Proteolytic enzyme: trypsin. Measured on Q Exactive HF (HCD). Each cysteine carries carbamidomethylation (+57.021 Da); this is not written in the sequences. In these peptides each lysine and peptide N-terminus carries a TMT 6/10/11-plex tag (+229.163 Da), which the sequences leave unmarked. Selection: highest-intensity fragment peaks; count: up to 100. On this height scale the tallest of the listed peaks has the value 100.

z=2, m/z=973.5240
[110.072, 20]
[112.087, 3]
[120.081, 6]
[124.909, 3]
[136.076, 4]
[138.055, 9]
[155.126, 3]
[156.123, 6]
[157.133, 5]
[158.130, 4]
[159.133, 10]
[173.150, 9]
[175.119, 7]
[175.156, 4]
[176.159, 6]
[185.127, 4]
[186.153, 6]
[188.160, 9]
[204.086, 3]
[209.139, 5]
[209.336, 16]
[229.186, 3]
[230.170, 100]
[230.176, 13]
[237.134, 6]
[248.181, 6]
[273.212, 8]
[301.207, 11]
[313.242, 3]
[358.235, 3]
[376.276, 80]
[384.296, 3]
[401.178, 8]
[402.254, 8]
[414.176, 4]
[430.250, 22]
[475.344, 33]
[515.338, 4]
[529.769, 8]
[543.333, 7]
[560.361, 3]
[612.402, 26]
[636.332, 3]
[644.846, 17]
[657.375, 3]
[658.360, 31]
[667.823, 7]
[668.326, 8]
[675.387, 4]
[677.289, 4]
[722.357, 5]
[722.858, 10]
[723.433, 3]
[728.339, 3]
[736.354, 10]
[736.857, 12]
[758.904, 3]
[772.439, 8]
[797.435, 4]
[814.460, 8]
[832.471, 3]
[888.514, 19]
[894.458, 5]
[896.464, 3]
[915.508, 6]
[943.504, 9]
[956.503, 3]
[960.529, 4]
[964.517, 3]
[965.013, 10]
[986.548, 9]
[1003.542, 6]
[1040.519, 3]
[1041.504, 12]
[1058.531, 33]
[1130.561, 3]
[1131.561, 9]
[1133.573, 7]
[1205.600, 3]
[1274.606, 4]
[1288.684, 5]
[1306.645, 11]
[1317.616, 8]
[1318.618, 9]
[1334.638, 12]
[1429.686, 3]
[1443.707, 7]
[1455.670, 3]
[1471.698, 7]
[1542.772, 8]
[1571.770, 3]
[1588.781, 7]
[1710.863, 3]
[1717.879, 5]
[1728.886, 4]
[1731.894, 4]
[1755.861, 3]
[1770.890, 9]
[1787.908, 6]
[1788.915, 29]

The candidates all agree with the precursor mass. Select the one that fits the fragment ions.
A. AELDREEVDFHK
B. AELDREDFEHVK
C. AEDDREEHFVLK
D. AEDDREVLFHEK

B, sequence AELDREDFEHVK.

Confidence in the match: 99%
Peak assignments: y1 376.28, y2 475.34, y3 612.40, y5 888.51, y6 1003.54, y8 1288.68, y8²⁺ 644.85, y10²⁺ 758.90, b1 301.21, b2 430.25, b3 543.33, b4 658.36, b5 814.46, b6 943.50, b7 1058.53, b7²⁺ 529.77, b8 1205.60, b9 1334.64, b9²⁺ 667.82, b10 1471.70, b10²⁺ 736.35, y4-H2O 723.43, y8-NH3²⁺ 636.33, b5-NH3 797.44, b7-H2O 1040.52, b7-NH3 1041.50, b9-NH3 1317.62, a1 273.21, a2 402.25, a3 515.34, a6 915.51, a9 1306.65, a10 1443.71, parent-H2O²⁺ 964.52, parent-NH3²⁺ 965.01, int HV-CO 209.14, int HV 237.13, int DRE 401.18, int FEH 414.18, imm H 110.07, imm R-NH3 112.09, imm F 120.08, cleaved tag 230.17, b9²⁺ 13C 668.33, b10²⁺ 13C 736.86, b9-NH3 13C 1318.62